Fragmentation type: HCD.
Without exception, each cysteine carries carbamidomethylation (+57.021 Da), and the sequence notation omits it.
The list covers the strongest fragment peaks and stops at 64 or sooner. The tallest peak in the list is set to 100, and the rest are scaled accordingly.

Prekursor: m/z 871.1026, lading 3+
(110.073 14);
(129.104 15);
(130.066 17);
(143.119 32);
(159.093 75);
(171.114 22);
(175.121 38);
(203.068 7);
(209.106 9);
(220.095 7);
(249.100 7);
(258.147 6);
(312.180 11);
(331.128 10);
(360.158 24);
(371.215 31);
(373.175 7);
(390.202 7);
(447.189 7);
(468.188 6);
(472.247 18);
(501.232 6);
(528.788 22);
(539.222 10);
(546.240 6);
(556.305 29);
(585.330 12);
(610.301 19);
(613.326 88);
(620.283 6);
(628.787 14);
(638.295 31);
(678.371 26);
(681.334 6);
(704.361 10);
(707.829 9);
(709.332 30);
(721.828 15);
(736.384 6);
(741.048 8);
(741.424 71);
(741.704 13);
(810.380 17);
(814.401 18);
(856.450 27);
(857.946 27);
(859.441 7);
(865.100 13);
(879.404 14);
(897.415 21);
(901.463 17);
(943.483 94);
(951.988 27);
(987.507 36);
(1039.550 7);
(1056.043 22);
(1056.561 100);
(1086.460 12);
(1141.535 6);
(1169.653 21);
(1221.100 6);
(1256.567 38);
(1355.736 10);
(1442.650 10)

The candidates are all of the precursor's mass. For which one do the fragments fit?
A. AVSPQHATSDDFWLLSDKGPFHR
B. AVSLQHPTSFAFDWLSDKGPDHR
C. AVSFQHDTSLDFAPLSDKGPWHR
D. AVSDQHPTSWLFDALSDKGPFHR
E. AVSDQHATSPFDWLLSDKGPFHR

AVSDQHATSPFDWLLSDKGPFHR, listed as E.

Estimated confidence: 99%
Peak labels: 110.073 [immonium H], 143.119 [a2], 159.093 [immonium W], 171.114 [b2], 175.121 [y1], 203.068 [int. SD], 209.106 [int. HA], 258.147 [b3], 312.180 [y2], 331.128 [int. SDQ], 360.158 [int. PFD], 371.215 [y6++], 373.175 [b4], 447.189 [int. SPFD], 468.188 [int. SDQH], 472.247 [y8++], 501.232 [b5], 528.788 [y9++], 546.240 [int. PFDW], 556.305 [y4], 585.330 [y10++], 610.301 [a6], 613.326 [y5], 620.283 [b6-H2O], 628.787 [b12++], 638.295 [b6], 678.371 [y11++], 681.334 [a7], 709.332 [b7], 721.828 [b13++], 741.424 [y6], 810.380 [b8], 814.401 [y21+++], 856.450 [y7], 857.946 [y14++], 865.100 [p-H2O+++], 879.404 [b9-H2O], 897.415 [b9], 901.463 [y15++], 943.483 [y8], 951.988 [y16++], 987.507 [y17++], 1039.550 [y9-NH3], 1056.043 [y18++], 1056.561 [y9], 1141.535 [b11], 1169.653 [y10], 1221.100 [y21++], 1256.567 [b12], 1355.736 [y11], 1442.650 [b13]